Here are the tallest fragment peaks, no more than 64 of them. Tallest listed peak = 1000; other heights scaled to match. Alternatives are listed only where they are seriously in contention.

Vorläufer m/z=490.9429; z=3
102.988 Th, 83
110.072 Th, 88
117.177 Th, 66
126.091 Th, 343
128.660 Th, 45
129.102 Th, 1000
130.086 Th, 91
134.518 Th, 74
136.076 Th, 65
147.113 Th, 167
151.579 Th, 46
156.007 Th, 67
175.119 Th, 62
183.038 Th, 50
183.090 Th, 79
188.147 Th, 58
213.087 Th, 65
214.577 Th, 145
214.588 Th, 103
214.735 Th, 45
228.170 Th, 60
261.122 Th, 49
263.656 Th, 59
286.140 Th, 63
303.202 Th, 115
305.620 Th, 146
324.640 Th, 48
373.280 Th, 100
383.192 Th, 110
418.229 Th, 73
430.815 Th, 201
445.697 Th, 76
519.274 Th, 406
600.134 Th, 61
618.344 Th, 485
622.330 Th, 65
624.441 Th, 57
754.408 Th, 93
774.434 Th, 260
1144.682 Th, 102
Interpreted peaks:
- y1 +K, 147.113
- y3 +GV, 303.202
- y4 +D, 418.229
- y5 +T, 519.274
- y6 +V, 618.344
- y8 +GV, 774.434
- y12²⁺, 622.330
- b2 +VK, 228.170
- b7, 754.408
- y1-H2O, 129.102
- y1-NH3, 130.086
- int PDK[+42.0106], 383.192
- K(ac)-NH3 immonium, 126.091
Top hit: VKPDK[+42.0106]SGVVTDGVK
Estimated probability: 98%
Chemical formula: C64H111N17O22

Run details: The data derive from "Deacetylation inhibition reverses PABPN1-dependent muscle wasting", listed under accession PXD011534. In terms of species, the sample is from Mus musculus. The study asks how reduced PABPN1 levels cause muscle wasting by comparing proteome and acetylome of mouse muscles expressing shRNA against PABPN1 with control muscles. Acetylated peptides were enriched with anti-acetyl-lysine beads and analysed alongside total proteomes. Sample details: genotype: PABPN1 knockdown (shRNA); extract: acetyl-lysine peptide enrichment. The proteins underwent trypsin digestion. The mass spectrometer was Q Exactive.